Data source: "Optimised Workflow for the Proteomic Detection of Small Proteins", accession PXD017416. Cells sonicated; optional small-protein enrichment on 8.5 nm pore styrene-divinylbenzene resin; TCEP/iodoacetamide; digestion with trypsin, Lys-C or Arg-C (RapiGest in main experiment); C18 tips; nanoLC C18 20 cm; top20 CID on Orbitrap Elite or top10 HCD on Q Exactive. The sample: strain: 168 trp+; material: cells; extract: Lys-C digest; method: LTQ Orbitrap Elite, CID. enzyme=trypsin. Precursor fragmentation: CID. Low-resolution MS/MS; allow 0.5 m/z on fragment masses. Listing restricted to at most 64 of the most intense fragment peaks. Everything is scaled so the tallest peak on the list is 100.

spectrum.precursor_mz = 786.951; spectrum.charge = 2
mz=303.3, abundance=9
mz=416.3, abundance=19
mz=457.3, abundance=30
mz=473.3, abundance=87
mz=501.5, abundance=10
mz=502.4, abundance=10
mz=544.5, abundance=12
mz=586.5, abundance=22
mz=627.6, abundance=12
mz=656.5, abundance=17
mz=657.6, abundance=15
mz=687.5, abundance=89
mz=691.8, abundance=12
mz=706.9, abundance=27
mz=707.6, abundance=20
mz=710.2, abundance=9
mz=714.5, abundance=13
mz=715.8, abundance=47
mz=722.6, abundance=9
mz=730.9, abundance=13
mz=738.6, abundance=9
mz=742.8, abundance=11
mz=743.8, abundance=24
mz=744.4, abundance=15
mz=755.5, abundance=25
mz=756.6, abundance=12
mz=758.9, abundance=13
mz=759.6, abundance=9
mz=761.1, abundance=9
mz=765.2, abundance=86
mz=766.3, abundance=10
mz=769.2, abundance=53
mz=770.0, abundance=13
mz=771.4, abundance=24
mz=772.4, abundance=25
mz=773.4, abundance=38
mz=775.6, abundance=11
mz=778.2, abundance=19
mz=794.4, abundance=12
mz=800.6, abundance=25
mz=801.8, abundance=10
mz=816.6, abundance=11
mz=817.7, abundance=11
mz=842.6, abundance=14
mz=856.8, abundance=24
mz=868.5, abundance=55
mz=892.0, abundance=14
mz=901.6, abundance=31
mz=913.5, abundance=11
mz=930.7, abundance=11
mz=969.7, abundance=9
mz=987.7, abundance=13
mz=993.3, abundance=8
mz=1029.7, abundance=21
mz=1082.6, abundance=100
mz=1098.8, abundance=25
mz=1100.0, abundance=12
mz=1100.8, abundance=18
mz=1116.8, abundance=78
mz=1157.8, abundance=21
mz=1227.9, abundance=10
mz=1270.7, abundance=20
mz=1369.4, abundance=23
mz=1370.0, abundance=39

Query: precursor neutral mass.
The value is 1571.887 Da, the product of (m/z − 1.00728) and 2.

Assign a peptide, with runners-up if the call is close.
[+43.0058]-VSNLSQTITIGLVGK, good

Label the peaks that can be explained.
* 1082.6 = b_10-H2O
* 687.5 = y_7
* 473.3 = y_5
* 1116.8 = y_11
* 868.5 = b_8-H2O
* 715.8 = y_14++
* 1370.0 = b_13
* 773.4 = b_7
* 901.6 = y_9
* 457.3 = b_4
* 800.6 = y_8
* 1098.8 = y_11-H2O
* 586.5 = y_6
* 1157.8 = b_11
* 1029.7 = y_10
* 1270.7 = b_12
* 416.3 = y_4
* 778.2 = precursor-H2O++
* 987.7 = b_9
* 544.5 = b_5
* 801.8 = y_8 isotope
* 303.3 = y_3

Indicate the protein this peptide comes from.
CTP synthase (pyrG, P13242), residues 284 to 298.

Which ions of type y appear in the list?
y3, y4, y5, y6, y7, y8, y9, y10, y11 and y14.

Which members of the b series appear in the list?
b4, b5, b7, b9, b11, b12 and b13.